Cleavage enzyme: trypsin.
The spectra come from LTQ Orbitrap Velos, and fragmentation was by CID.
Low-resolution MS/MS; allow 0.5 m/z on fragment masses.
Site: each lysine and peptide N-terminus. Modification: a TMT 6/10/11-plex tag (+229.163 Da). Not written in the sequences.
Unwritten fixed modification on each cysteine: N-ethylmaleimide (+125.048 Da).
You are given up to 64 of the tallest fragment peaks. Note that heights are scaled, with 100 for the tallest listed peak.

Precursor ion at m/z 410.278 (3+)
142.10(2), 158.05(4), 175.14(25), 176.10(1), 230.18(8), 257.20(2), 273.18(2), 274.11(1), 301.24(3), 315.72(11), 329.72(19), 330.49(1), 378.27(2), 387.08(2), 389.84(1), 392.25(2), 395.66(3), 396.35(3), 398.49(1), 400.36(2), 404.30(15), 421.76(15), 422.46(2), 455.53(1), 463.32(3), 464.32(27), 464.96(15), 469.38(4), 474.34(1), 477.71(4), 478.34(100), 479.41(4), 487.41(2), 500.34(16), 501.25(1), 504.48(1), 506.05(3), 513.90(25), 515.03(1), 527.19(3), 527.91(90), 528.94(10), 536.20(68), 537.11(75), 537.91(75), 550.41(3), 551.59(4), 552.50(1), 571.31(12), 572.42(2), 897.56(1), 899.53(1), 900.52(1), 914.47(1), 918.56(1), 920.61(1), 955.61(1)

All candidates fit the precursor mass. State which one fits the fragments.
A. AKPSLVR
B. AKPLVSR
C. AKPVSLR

It is A, AKPSLVR. The matched b and y ions number 13 for A, 8 for B and 8 for C.

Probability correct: 99%
Ions assigned:
175.14: y1 +R
571.31: y5
464.96: y6^2 +K
301.24: b1 +A
329.72: b2^2 +K
421.76: b4^2 +PS
478.34: b5^2 +L
527.91: b6^2 +V
158.05: y1-NH3
257.20: y2-NH3
469.38: b5-H2O^2
404.30: prec-H2O^3
572.42: y5 13C